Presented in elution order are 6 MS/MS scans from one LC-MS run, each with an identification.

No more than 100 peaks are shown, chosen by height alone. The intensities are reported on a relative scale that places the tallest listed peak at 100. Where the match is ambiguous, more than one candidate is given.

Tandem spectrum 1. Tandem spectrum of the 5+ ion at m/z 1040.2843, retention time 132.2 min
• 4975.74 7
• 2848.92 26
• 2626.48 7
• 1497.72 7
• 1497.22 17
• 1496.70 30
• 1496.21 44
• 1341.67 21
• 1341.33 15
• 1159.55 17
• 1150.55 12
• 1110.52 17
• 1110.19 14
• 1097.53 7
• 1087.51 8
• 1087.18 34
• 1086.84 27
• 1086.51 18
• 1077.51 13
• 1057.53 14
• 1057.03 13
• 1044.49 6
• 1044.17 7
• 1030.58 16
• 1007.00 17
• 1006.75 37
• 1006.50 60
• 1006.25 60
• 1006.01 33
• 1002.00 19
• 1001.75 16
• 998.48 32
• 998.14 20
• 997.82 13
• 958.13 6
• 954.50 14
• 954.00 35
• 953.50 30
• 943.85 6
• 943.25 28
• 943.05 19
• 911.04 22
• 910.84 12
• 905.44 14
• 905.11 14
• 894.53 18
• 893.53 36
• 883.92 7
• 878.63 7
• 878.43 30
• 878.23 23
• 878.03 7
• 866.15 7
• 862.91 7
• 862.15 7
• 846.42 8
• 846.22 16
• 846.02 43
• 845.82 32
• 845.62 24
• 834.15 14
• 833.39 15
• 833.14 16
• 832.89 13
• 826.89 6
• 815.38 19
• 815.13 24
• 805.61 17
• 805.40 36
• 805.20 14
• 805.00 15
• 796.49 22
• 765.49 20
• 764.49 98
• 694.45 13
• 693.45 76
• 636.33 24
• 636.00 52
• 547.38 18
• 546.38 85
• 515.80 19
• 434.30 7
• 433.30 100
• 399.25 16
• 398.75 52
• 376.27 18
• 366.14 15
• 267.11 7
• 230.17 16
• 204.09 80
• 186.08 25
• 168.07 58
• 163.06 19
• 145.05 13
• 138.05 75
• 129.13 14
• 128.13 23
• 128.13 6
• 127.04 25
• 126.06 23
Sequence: [TMT6plex]-VVRPDSELGERPPEDN[Glycan:HexNAc2Hex6]QSFQYDHEAFLGK[TMT6plex] via the M+1 peak
Estimated confidence: good
Peaks accounted for: 128.13 [tag reporter], 128.13 [tag reporter], 129.13 [tag reporter], 138.05 [HexNAc fragment], 168.07 [HexNAc-2H2O], 186.08 [HexNAc-H2O], 204.09 [HexNAc], 230.17 [cleaved tag], 267.11 [internal HE], 366.14 [HexHexNAc], 376.27 [y1], 398.75 [b5 2+], 399.25 [b5 2+ M+1], 433.30 [y2], 434.30 [y2 M+1], 515.80 [y7 2+], 546.38 [y3], 547.38 [y3 M+1], 636.00 [b15 3+], 636.33 [b15 3+ M+1], 693.45 [y4], 694.45 [y4 M+1], 764.49 [y5], 765.49 [y5 M+1], 796.49 [b5], 805.00 [Y1 5+], 805.20 [Y1 5+ M+1], 805.40 [Y1 5+ M+2], 805.61 [Y1 5+ M+3], 845.62 [Y2 5+], 845.82 [Y2 5+ M+1], 846.02 [Y2 5+ M+2], 846.22 [Y2 5+ M+3], 878.03 [Y3 5+], 878.23 [Y3 5+ M+1], 878.43 [Y3 5+ M+2], 878.63 [Y3 5+ M+3], 893.53 [y6], 894.53 [y6 M+1], 953.50 [b15 2+], 954.00 [b15 2+ M+1], 954.50 [b15 2+ M+2], 1002.00 [b16-NH3 2+], 1006.01 [Y1 4+], 1006.25 [Y1 4+ M+1], 1006.50 [Y1 4+ M+2], 1006.75 [Y1 4+ M+3], 1030.58 [y7]

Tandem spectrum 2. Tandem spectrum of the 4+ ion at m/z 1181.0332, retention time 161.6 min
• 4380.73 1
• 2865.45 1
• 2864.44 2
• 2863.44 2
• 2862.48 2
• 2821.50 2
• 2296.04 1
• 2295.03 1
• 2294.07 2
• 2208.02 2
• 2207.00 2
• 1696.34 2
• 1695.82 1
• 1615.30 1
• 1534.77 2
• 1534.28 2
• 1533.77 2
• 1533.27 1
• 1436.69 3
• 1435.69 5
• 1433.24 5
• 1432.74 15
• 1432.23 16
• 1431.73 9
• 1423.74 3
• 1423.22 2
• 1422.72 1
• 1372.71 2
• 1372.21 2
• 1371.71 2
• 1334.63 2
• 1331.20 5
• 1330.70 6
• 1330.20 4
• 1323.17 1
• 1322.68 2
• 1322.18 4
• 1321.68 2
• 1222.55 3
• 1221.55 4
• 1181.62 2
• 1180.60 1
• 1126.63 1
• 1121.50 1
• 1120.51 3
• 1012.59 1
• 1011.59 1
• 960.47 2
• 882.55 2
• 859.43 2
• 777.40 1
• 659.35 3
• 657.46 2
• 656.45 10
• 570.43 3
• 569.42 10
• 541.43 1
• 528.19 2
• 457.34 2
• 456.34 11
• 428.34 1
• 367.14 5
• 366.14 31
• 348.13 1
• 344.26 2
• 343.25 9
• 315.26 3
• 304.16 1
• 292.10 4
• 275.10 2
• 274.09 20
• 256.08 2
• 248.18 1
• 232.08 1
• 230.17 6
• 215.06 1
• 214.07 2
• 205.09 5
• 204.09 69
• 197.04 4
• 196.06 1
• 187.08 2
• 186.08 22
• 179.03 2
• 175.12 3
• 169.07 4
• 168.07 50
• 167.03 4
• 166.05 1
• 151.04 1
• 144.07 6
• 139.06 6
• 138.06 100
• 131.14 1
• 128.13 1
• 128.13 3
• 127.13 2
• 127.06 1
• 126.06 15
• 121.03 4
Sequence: [TMT6plex]-IIISPEENVTLTC[Carbamidomethyl]TAENQLER, glycosylated (about 2061 Da of glycan, composition uncertain), taking the precursor as the M+1 isotope peak
Estimated confidence: good
Peaks accounted for: 127.13 [tag reporter], 128.13 [tag reporter], 128.13 [tag reporter], 131.14 [tag reporter], 138.06 [HexNAc fragment], 139.06 [HexNAc fragment M+1], 144.07 [HexNAc fragment], 168.07 [HexNAc-2H2O], 169.07 [HexNAc-2H2O M+1], 175.12 [y1], 186.08 [HexNAc-H2O], 187.08 [HexNAc-H2O M+1], 204.09 [HexNAc], 205.09 [HexNAc M+1], 230.17 [cleaved tag], 315.26 [a1], 343.25 [b1], 344.26 [b1 M+1], 366.14 [HexHexNAc], 367.14 [HexHexNAc M+1], 428.34 [a2], 456.34 [b2], 457.34 [b2 M+1], 528.19 [Hex2HexNAc], 569.42 [b3], 570.43 [b3 M+1], 656.45 [b4], 657.46 [b4 M+1], 659.35 [y5], 859.43 [y7], 882.55 [b6], 960.47 [y8], 1011.59 [b7], 1012.59 [b7 M+1], 1120.51 [y9], 1121.50 [y9 M+1], 1221.55 [y10], 1222.55 [y10 M+1], 1330.20 [Y0 2+], 1330.70 [Y0 2+ M+1], 1331.20 [Y0 2+ M+2], 1334.63 [y11], 1431.73 [Y1 2+], 1432.23 [Y1 2+ M+1], 1432.74 [Y1 2+ M+2], 1433.24 [Y1 2+ M+3], 1435.69 [y12], 1436.69 [y12 M+1], 1533.27 [Y2 2+], 1533.77 [Y2 2+ M+1], 1534.28 [Y2 2+ M+2], 1534.77 [Y2 2+ M+3], 2862.48 [Y1]

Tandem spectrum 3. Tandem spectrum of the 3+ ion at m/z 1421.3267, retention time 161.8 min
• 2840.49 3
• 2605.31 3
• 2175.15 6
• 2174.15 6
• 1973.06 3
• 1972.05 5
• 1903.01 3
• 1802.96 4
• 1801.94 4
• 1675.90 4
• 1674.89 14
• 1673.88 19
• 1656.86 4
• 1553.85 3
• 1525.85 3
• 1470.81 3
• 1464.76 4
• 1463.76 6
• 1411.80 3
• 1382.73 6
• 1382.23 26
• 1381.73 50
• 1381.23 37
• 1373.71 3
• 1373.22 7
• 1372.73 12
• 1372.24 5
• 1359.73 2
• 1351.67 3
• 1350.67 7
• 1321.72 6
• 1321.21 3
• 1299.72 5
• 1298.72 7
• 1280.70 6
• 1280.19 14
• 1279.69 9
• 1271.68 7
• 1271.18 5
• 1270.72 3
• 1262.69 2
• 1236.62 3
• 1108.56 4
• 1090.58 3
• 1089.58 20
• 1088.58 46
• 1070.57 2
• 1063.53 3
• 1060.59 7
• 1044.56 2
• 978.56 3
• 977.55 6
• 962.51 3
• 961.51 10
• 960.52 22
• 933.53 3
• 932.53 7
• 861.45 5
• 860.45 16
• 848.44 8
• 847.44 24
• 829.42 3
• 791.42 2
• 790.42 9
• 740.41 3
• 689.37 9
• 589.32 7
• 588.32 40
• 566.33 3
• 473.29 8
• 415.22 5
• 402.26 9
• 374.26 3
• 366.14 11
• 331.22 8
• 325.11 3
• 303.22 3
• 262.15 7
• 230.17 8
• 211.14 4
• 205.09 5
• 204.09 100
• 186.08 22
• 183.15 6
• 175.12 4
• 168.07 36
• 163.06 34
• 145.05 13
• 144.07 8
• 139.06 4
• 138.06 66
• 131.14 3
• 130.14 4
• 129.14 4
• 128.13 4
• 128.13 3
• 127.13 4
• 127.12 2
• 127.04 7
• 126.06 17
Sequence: [TMT6plex]-TAADTTGLQPILNQFTPAN[Glycan:HexNAc2Hex8]ISR via the M+1 peak
Estimated confidence: good
Peaks accounted for: 127.12 [tag reporter], 127.13 [tag reporter], 128.13 [tag reporter], 128.13 [tag reporter], 129.14 [tag reporter], 130.14 [tag reporter], 131.14 [tag reporter], 138.06 [HexNAc fragment], 139.06 [HexNAc fragment M+1], 144.07 [HexNAc fragment], 168.07 [HexNAc-2H2O], 175.12 [y1], 183.15 [internal PI-CO], 186.08 [HexNAc-H2O], 204.09 [HexNAc], 205.09 [HexNAc M+1], 211.14 [internal PI], 230.17 [cleaved tag], 262.15 [y2], 303.22 [a1], 331.22 [b1], 366.14 [HexHexNAc], 374.26 [a2], 402.26 [b2], 473.29 [b3], 566.33 [internal PILNQ], 588.32 [b4], 589.32 [b4 M+1], 689.37 [b5], 740.41 [y7-H2O], 790.42 [b6], 791.42 [b6 M+1], 829.42 [b7-H2O], 847.44 [b7], 848.44 [b7 M+1], 932.53 [a8], 933.53 [a8 M+1], 960.52 [b8], 1060.59 [a9], 1070.57 [b9-H2O], 1088.58 [b9], 1089.58 [b9 M+1], 1090.58 [b9 M+2], 1270.72 [a11], 1279.69 [Y0 2+], 1280.19 [Y0 2+ M+1], 1280.70 [Y0 2+ M+2], 1298.72 [b11], 1299.72 [b11 M+1], 1381.23 [Y1 2+], 1381.73 [Y1 2+ M+1], 1382.23 [Y1 2+ M+2], 1382.73 [Y1 2+ M+3], 1411.80 [b12], 1470.81 [y13], 1525.85 [b13]

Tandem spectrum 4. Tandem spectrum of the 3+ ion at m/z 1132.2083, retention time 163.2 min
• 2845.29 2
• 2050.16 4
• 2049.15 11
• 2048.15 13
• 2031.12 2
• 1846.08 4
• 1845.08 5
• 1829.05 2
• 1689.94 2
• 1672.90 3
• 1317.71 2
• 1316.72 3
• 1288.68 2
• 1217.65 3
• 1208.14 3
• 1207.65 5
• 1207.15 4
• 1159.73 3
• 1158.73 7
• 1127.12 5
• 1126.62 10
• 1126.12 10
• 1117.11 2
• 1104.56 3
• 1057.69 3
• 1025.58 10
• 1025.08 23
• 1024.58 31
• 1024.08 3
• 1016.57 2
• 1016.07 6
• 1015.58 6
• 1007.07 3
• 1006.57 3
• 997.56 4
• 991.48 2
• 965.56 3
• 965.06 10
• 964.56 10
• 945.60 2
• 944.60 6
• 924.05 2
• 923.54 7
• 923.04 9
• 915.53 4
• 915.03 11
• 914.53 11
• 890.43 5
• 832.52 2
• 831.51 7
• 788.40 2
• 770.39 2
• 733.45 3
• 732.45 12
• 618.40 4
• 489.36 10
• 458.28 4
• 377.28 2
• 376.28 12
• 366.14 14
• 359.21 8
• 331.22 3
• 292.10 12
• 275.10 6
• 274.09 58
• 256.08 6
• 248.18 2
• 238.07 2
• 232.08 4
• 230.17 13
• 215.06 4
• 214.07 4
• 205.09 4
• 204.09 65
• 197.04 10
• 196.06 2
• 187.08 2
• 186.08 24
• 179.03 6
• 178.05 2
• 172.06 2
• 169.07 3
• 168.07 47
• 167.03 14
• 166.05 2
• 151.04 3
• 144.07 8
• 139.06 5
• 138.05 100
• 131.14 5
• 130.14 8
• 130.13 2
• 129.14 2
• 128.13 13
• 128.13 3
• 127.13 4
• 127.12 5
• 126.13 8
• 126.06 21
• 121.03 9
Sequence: [TMT6plex]-EVN[Glycan:HexNAc3Hex4NeuAc1]DTLLVNELK[TMT6plex] via the M+1 peak
Estimated confidence: good
Peaks accounted for: 126.13 [tag reporter], 127.12 [tag reporter], 127.13 [tag reporter], 128.13 [tag reporter], 128.13 [tag reporter], 129.14 [tag reporter], 130.13 [tag reporter], 130.14 [tag reporter], 131.14 [tag reporter], 138.05 [HexNAc fragment], 139.06 [HexNAc fragment M+1], 144.07 [HexNAc fragment], 168.07 [HexNAc-2H2O], 169.07 [HexNAc-2H2O M+1], 186.08 [HexNAc-H2O], 187.08 [HexNAc-H2O M+1], 204.09 [HexNAc], 205.09 [HexNAc M+1], 230.17 [cleaved tag], 274.09 [NeuAc-H2O], 275.10 [NeuAc-H2O M+1], 292.10 [NeuAc], 331.22 [a1], 359.21 [b1], 366.14 [HexHexNAc], 376.28 [y1], 377.28 [y1 M+1], 458.28 [b2], 489.36 [y2], 618.40 [y3], 732.45 [y4], 733.45 [y4 M+1], 770.39 [b5-H2O], 788.40 [b5], 831.51 [y5], 832.52 [y5 M+1], 923.04 [Y0 2+], 923.54 [Y0 2+ M+1], 924.05 [Y0 2+ M+2], 944.60 [y6], 945.60 [y6 M+1], 1024.58 [Y1 2+], 1025.08 [Y1 2+ M+1], 1025.58 [Y1 2+ M+2], 1057.69 [y7], 1126.12 [Y2 2+], 1126.62 [Y2 2+ M+1], 1127.12 [Y2 2+ M+2], 1158.73 [y8], 1159.73 [y8 M+1], 1207.15 [Y3 2+], 1207.65 [Y3 2+ M+1], 1208.14 [Y3 2+ M+2], 1845.08 [Y0], 1846.08 [Y0 M+1], 2048.15 [Y1], 2049.15 [Y1 M+1], 2050.16 [Y1 M+2]

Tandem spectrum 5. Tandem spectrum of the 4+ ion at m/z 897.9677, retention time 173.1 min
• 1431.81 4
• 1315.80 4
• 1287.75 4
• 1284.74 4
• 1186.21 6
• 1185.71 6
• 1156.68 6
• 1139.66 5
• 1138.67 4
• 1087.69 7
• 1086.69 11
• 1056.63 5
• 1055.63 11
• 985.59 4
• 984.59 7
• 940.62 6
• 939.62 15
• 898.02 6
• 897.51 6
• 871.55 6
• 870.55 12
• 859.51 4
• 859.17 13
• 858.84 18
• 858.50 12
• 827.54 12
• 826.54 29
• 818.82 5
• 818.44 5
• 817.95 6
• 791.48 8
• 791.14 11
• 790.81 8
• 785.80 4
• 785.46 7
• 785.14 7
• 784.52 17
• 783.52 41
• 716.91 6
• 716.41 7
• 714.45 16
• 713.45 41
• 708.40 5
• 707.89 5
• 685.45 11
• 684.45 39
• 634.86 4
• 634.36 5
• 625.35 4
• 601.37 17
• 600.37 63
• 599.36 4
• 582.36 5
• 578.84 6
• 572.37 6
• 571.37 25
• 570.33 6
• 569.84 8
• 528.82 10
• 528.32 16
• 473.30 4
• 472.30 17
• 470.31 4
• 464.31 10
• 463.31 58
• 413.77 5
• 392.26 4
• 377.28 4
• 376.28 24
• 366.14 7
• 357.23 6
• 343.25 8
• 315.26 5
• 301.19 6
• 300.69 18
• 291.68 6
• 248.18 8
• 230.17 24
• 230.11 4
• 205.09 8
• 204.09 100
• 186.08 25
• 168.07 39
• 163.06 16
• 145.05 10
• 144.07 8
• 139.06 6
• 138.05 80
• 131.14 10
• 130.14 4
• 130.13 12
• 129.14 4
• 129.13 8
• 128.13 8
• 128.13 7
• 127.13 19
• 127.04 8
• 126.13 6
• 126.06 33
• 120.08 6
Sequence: [TMT6plex]-IEVLVSN[Glycan:HexNAc2Hex5]ATQFIILHSK[TMT6plex] via the M+2 peak
Estimated confidence: good
Peaks accounted for: 120.08 [F immonium], 126.13 [tag reporter], 127.13 [tag reporter], 128.13 [tag reporter], 128.13 [tag reporter], 129.13 [tag reporter], 129.14 [tag reporter], 130.13 [tag reporter], 130.14 [tag reporter], 131.14 [tag reporter], 138.05 [HexNAc fragment], 139.06 [HexNAc fragment M+1], 144.07 [HexNAc fragment], 168.07 [HexNAc-2H2O], 186.08 [HexNAc-H2O], 204.09 [HexNAc], 205.09 [HexNAc M+1], 230.11 [internal TQ], 230.17 [cleaved tag], 291.68 [y3-H2O 2+], 300.69 [y3 2+], 301.19 [y3 2+ M+1], 315.26 [a1], 343.25 [b1], 357.23 [y4 2+], 366.14 [HexHexNAc], 376.28 [y1], 377.28 [y1 M+1], 413.77 [y5 2+], 463.31 [y2], 464.31 [y2 M+1], 470.31 [y6 2+], 472.30 [b2], 473.30 [b2 M+1], 571.37 [b3], 572.37 [b3 M+1], 582.36 [y3-H2O], 599.36 [y8-NH3 2+], 600.37 [y3], 601.37 [y3 M+1], 684.45 [b4], 685.45 [b4 M+1], 713.45 [y4], 714.45 [y4 M+1], 783.52 [b5], 784.52 [b5 M+1], 790.81 [Y0 3+], 791.14 [Y0 3+ M+1], 791.48 [Y0 3+ M+2], 826.54 [y5], 827.54 [y5 M+1], 858.50 [Y1 3+], 858.84 [Y1 3+ M+1], 859.17 [Y1 3+ M+2], 859.51 [Y1 3+ M+3], 870.55 [b6], 871.55 [b6 M+1], 939.62 [y6], 940.62 [y6 M+1], 984.59 [b7], 985.59 [b7 M+1], 1055.63 [b8], 1056.63 [b8 M+1], 1086.69 [y7], 1087.69 [y7 M+1], 1138.67 [b9-H2O], 1139.66 [b9-NH3], 1156.68 [b9], 1185.71 [Y0 2+], 1186.21 [Y0 2+ M+1], 1284.74 [b10], 1315.80 [y9], 1431.81 [b11]

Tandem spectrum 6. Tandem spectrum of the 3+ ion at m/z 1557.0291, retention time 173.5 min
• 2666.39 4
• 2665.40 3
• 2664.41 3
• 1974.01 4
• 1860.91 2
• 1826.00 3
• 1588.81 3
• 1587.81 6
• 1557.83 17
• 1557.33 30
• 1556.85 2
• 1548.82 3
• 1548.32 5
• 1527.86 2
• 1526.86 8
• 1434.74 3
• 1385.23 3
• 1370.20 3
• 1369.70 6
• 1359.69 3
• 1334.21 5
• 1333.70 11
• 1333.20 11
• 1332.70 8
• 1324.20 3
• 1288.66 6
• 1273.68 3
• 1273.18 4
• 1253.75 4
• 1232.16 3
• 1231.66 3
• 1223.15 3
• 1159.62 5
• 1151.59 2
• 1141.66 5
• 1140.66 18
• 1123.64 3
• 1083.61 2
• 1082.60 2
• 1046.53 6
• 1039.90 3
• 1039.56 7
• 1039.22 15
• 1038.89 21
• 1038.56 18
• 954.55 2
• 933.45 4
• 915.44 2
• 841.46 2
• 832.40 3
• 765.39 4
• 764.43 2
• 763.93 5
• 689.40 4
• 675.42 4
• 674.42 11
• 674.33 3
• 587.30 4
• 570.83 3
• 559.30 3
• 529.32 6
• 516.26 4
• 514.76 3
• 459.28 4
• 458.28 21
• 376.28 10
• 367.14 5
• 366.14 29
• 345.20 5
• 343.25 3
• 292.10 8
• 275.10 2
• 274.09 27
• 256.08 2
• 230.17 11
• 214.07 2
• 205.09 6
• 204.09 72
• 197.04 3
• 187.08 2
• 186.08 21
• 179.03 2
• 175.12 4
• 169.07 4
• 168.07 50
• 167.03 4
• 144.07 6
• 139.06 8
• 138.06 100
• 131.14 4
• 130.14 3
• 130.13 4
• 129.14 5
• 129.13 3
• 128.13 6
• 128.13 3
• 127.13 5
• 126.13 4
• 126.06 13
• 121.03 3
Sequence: [TMT6plex]-LDAPTNLQFVNETDSTVLVR plus an N-glycan near 2206 Da; its composition is open, taking the precursor as the M+2 isotope peak
Estimated confidence: good
Peaks accounted for: 126.13 [tag reporter], 127.13 [tag reporter], 128.13 [tag reporter], 128.13 [tag reporter], 129.13 [tag reporter], 129.14 [tag reporter], 130.13 [tag reporter], 130.14 [tag reporter], 131.14 [tag reporter], 138.06 [HexNAc fragment], 139.06 [HexNAc fragment M+1], 144.07 [HexNAc fragment], 168.07 [HexNAc-2H2O], 169.07 [HexNAc-2H2O M+1], 175.12 [y1], 186.08 [HexNAc-H2O], 187.08 [HexNAc-H2O M+1], 204.09 [HexNAc], 205.09 [HexNAc M+1], 230.17 [cleaved tag], 274.09 [NeuAc-H2O], 275.10 [NeuAc-H2O M+1], 292.10 [NeuAc], 343.25 [b1], 366.14 [HexHexNAc], 367.14 [HexHexNAc M+1], 458.28 [b2], 459.28 [b2 M+1], 529.32 [b3], 674.42 [y6], 675.42 [y6 M+1], 841.46 [b6], 954.55 [b7], 1082.60 [b8], 1083.61 [b8 M+1], 1332.70 [Y1 2+], 1333.20 [Y1 2+ M+1], 1333.70 [Y1 2+ M+2], 1334.21 [Y1 2+ M+3], 2664.41 [Y1], 2665.40 [Y1 M+1], 2666.39 [Y1 M+2]

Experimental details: Organism(s): Homo sapiens. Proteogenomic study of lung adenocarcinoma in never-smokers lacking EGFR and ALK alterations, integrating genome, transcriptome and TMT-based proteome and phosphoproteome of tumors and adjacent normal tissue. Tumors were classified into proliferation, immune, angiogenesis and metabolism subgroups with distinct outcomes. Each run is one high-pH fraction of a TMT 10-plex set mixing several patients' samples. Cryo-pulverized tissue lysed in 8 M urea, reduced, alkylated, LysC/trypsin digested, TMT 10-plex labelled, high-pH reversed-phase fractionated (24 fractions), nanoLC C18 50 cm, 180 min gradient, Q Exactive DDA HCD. Protease: trypsin. How were the spectra acquired? On Q Exactive, using HCD.